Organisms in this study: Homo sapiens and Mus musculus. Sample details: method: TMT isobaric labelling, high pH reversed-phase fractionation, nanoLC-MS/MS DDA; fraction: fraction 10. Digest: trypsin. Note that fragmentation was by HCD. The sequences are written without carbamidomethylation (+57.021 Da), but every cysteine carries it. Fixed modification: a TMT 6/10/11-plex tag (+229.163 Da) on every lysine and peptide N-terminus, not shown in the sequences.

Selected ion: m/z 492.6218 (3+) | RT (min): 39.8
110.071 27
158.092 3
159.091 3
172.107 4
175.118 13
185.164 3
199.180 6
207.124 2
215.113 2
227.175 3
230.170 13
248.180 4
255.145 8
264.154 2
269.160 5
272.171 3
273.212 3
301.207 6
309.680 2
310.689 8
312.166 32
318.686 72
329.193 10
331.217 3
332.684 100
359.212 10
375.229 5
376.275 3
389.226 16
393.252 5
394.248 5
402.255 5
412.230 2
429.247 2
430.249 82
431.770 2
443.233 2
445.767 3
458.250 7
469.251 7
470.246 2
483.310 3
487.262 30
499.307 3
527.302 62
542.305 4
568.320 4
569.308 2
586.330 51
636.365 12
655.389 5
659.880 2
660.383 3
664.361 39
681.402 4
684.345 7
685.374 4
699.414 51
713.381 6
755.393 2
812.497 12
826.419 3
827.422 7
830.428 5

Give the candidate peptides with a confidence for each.
EAPHIIVGTPGR
Estimated confidence: firm, 98%

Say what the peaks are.
175.118 (y1) | 329.193 (y3) | 487.262 (y5) | 586.330 (y6) | 699.414 (y7) | 812.497 (y8) | 359.212 (b1) | 430.249 (b2) | 527.302 (b3) | 664.361 (b4) | 332.684 (b4^2) | 389.226 (b5^2) | 445.767 (b6^2) | 158.092 (y1-17) | 215.113 (y2-17) | 312.166 (y3-17) | 412.230 (y4-18) | 469.251 (y5-18) | 568.320 (y6-18) | 569.308 (y6-17) | 681.402 (y7-18) | 331.217 (a1) | 402.255 (a2) | 499.307 (a3) | 636.365 (a4) | 199.180 (II-28 internal) | 227.175 (II internal) | 110.071 (H immonium) | 230.170 (tag ion)

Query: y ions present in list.
y1, y3, y5, y6, y7 and y8.

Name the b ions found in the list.
b1, b2, b3, b4, b5 and b6.

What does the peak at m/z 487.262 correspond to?
The m/z 487.262 peak is y5, meaning the last 5 residues (GTPGR), charge 1+.